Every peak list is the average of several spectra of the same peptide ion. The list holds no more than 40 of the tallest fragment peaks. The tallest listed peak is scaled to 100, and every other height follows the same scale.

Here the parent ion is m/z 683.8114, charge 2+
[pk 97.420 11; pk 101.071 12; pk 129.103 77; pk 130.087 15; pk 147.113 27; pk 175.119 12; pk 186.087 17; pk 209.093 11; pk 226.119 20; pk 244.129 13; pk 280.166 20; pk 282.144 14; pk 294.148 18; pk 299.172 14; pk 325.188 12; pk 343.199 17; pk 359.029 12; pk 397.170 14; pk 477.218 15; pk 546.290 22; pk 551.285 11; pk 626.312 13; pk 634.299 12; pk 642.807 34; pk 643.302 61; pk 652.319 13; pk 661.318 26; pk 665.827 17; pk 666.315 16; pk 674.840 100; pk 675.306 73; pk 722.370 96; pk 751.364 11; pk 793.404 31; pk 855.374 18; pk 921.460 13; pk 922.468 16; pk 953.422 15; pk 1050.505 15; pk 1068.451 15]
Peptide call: QGLDSDAEKEM[Oxidation]K (confident)
Modified residues: oxidation on M11 | Molecular formula: C54H91N15O24S | Calculated monoisotopic mass: 1365.6082 Da | Matched intensity: 28% | Bonds covered: 7 of 11 | Organism: Escherichia coli
Marked peaks: 101.071: a1; 129.103: y1-H2O; 130.087: y1-NH3; 147.113: y1; 186.087: b2; 282.144: b3-NH3; 294.148: y2; 299.172: b3; 397.170: b4-NH3; 477.218: y8++; 551.285: y4; 751.364: y6; 953.422: y8; 1068.451: y9

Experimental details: Source organism: Escherichia coli. The data were collected using HCD fragmentation.